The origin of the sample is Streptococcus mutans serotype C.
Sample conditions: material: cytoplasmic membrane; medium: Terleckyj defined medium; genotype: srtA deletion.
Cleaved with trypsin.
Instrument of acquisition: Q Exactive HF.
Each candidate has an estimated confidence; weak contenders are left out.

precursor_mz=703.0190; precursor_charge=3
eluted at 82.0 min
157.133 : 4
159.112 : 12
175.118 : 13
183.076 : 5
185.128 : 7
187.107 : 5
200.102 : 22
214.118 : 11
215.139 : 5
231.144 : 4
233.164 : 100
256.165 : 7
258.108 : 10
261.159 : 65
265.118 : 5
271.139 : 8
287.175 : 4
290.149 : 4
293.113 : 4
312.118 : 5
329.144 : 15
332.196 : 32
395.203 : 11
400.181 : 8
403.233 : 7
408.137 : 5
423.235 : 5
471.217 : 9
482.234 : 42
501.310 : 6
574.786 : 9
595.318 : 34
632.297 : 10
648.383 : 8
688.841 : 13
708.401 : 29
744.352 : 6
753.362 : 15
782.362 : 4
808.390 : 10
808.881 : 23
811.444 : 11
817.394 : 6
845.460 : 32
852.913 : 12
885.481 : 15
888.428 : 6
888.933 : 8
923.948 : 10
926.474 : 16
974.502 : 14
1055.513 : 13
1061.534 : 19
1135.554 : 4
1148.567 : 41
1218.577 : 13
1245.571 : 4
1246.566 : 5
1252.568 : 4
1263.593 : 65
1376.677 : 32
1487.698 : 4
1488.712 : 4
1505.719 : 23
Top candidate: FLAAAQEIDSSEHLISGYR, probability 99%
Theoretical neutral mass: 2106.0382 Da
Mass error: -1.4 ppm
Explained intensity: 83%
Bond coverage: 16 of 18
Stretches of unproven order: F1-L2, G17-Y18
Annotation: 157.133 = int LA-CO; 175.118 = y1; 185.128 = int LA; 200.102 = int AQ; 214.118 = int AAA; 233.164 = a2; 256.165 = int LAA; 258.108 = int QE; 261.159 = b2; 271.139 = int AAQ; 329.144 = int AQE; 332.196 = b3; 395.203 = y3; 400.181 = int AAQE; 403.233 = b4; 423.235 = y7^2; 482.234 = y4; 574.786 = y10^2; 595.318 = y5; 632.297 = y11^2; 688.841 = y12^2; 708.401 = y6; 744.352 = y13-H2O^2; 753.362 = y13^2; 808.390 = y14-H2O^2; 808.881 = y14-NH3^2; 817.394 = y14^2; 845.460 = y7; 852.913 = y15^2; 888.428 = y16^2; 888.933 = y16^2+i; 923.948 = y17^2; 974.502 = y8; 1061.534 = y9; 1148.567 = y10; 1245.571 = b12-NH3; 1246.566 = y11-NH3; 1263.593 = y11; 1376.677 = y12; 1487.698 = y13-H2O; 1488.712 = y13-H2O+i; 1505.719 = y13
Likely also present: SVYEDYFVNIR, charge 2, m/z 702.84; its peaks: 187.107 = b2; 501.310 = y4; 648.383 = y5; 811.444 = y6; 926.474 = y7; 1055.513 = y8; 1218.577 = y9